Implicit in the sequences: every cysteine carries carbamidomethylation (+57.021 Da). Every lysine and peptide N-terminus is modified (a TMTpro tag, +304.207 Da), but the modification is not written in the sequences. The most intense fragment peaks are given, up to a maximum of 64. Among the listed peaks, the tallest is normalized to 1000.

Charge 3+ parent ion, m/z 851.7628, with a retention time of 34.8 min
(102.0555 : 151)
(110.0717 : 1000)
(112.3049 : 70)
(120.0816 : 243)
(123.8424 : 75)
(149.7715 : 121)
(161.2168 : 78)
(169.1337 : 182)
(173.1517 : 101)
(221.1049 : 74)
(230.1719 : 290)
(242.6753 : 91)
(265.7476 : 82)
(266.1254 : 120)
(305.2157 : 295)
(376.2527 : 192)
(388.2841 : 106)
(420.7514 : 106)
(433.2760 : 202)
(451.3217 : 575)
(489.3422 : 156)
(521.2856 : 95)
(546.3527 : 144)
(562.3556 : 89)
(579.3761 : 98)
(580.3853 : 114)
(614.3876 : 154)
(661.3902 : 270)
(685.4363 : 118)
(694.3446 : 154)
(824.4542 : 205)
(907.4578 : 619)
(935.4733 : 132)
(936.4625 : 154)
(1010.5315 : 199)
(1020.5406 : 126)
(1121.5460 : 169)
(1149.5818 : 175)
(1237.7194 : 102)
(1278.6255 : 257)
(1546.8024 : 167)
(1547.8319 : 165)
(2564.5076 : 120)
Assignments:
* 451.3217 = y1
* 579.3761 = y2
* 824.4542 = y4
* 1010.5315 = y6
* 433.2760 = b1
* 546.3527 = b2
* 661.3902 = b3
* 907.4578 = b5
* 1020.5406 = b6
* 1149.5818 = b7
* 1278.6255 = b8
* 562.3556 = y2-NH3
* 1121.5460 = y7-NH3
* 694.3446 = y9-NH3++
* 266.1254 = int HQ
* 102.0555 = immonium E
* 110.0717 = immonium H
* 305.2157 = intact tag
Assignment: QLDMDLEEHQGEMNQK
Assignment confidence: high
Chemical formula: C94[13C]14H175N25[15N]4O37S2
Intensity explained: 60%
Cleavages seen: 11 of 15
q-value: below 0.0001
Source protein: Intraflagellar transport protein 74 homolog (Ift74, Q8BKE9)
Organism: Mus musculus
Measured neutral mass: 2552.267 Da
Stretches of unproven order: M4-D5, H9-Q10, G11-E12, M13-N14

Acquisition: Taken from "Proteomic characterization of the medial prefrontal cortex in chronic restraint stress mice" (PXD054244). This sample is of Mus musculus origin. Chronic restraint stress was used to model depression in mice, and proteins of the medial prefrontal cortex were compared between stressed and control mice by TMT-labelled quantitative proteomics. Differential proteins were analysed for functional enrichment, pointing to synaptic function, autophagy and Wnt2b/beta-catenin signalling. Sample details: material: medial prefrontal cortex. The peptides result from digestion with trypsin. Mass spectrometer: Orbitrap Fusion Lumos.